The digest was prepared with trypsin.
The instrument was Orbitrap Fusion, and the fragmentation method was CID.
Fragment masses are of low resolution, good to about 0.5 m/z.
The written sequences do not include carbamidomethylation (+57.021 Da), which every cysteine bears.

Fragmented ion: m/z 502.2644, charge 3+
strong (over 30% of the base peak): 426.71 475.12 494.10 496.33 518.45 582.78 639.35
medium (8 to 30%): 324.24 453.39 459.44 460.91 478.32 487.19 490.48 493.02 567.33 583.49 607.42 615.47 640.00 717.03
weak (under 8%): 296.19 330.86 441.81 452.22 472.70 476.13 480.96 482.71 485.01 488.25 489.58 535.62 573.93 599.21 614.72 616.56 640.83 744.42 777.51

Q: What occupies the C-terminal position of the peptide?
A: Arginine, i.e. R.

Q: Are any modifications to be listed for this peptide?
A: Yes, the peptide bears oxidation on M6.

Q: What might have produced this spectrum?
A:
1. QVIEDM(+15.99)LGKGWGR (0.99)

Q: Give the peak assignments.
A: 475.12 (y4) | 330.86 (y6++) | 460.91 (y8++) | 518.45 (y9++) | 582.78 (y10++) | 639.35 (y11++) | 426.71 (y11+++) | 324.24 (b3-NH3) | 567.33 (b5-H2O) | 496.33 (prec-H2O+++) | 476.13 (y4 13C)

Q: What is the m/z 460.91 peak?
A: Identity of m/z 460.91: y8++ - the last 8 residues (MLGKGWGR), charge 2+.

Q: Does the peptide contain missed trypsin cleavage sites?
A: 1, on the C-terminal side of K9.